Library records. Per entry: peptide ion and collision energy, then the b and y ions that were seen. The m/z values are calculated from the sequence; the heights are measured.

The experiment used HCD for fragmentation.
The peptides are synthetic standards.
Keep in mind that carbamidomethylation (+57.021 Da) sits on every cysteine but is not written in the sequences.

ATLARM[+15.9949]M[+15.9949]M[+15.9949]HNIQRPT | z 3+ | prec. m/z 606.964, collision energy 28
173.09 | 39 b2 / 217.12 | 37 y2 / 286.18 | 4 b3 / 357.21 | 4 b4
373.22 | 24 y3 / 404.20 | 15 b7^2 / 433.24 | 33 y7^2 / 477.71 | 7 b8^2
501.28 | 67 y4 / 506.75 | 10 y8^2 / 513.31 | 6 b5 / 546.24 | 42 b9^2
603.26 | 91 b10^2 / 614.36 | 100 y5 / 653.79 | 7 y10^2 / 659.81 | 26 b11^2
723.84 | 14 b12^2 / 728.40 | 98 y6 / 731.84 | 14 y11^2 / 767.36 | 34 y12^2
801.89 | 12 b13^2 / 823.90 | 37 y13^2 / 865.46 | 22 y7 / 874.42 | 5 y14^2
954.42 | 6 b8

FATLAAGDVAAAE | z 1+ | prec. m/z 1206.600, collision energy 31
148.06 | 6 y1 / 219.11 | 24 b2 / 320.16 | 77 b3 / 433.24 | 31 b4
504.28 | 73 b5 / 575.32 | 60 b6 / 703.33 | 24 y8 / 747.37 | 100 b8
774.36 | 12 y9 / 846.44 | 36 b9 / 917.47 | 26 b10 / 988.51 | 9 b11

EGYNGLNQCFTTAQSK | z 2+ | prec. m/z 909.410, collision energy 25
147.11 | 7 y1 / 187.07 | 2 b2 / 234.14 | 30 y2 / 350.13 | 5 b3
362.20 | 22 y3 / 433.24 | 30 y4 / 464.18 | 6 b4 / 521.20 | 4 b5
534.29 | 30 y5 / 592.77 | 4 y10^2 / 634.28 | 8 b6 / 635.34 | 36 y6
677.82 | 4 y12^2 / 734.85 | 21 y13^2 / 748.33 | 6 b7 / 782.40 | 30 y7
816.38 | 10 y14^2 / 844.89 | 1 y15^2 / 876.38 | 5 b8 / 942.43 | 53 y8
1036.42 | 5 b9 / 1070.49 | 38 y9 / 1183.48 | 4 b10 / 1184.54 | 100 y10
1284.53 | 3 b11 / 1297.62 | 16 y11 / 1354.64 | 39 y12 / 1385.58 | 3 b12
1468.68 | 10 y13 / 1584.67 | 4 b14

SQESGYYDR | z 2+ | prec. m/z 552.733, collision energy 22
175.12 | 3 y1 / 216.10 | 89 b2 / 290.15 | 4 y2 / 345.14 | 28 b3
432.17 | 8 b4 / 445.19 | 1 y7^2 / 453.21 | 11 y3 / 489.19 | 2 b5
509.22 | 6 y8^2 / 616.27 | 7 y4 / 652.26 | 3 b6 / 673.29 | 22 y5
760.33 | 52 y6 / 889.37 | 100 y7

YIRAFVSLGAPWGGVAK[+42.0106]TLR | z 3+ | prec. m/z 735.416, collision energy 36
175.12 | 13 y1 / 217.13 | 2 b3^2 / 288.20 | 7 y2 / 389.25 | 5 y3
433.26 | 5 b3 / 504.29 | 2 b4 / 515.30 | 1 y9^2 / 559.36 | 5 y4
563.82 | 14 y10^2 / 630.39 | 20 y5 / 651.36 | 5 b5 / 729.46 | 5 y6
750.43 | 6 b6 / 786.48 | 23 y7 / 837.46 | 19 b7 / 843.50 | 100 y8
908.50 | 3 b17^2 / 950.55 | 2 b8 / 1007.57 | 28 b9 / 1029.58 | 47 y9
1078.60 | 31 b10 / 1126.64 | 46 y10 / 1254.70 | 2 y12

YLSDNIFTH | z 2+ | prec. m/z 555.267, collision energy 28
156.08 | 10 y1 / 257.12 | 13 y2 / 277.15 | 20 b2 / 364.19 | 2 b3
404.19 | 16 y3 / 473.74 | 3 y8^2 / 479.21 | 1 b4 / 517.28 | 3 y4
631.32 | 8 y5 / 746.35 | 9 y6 / 833.38 | 100 y7 / 946.46 | 16 y8

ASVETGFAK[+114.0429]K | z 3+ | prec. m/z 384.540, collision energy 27
147.11 | 13 y1 / 159.08 | 55 b2 / 230.65 | 4 y3^2 / 258.14 | 3 b3
304.18 | 16 y4^2 / 332.69 | 4 y5^2 / 383.22 | 15 y6^2 / 387.19 | 6 b4
389.25 | 47 y2 / 447.74 | 3 y7^2 / 460.29 | 99 y3 / 497.27 | 2 y8^2
540.79 | 1 y9^2 / 545.26 | 5 b6 / 607.36 | 55 y4 / 664.38 | 83 y5
692.33 | 2 b7 / 765.43 | 100 y6 / 894.47 | 47 y7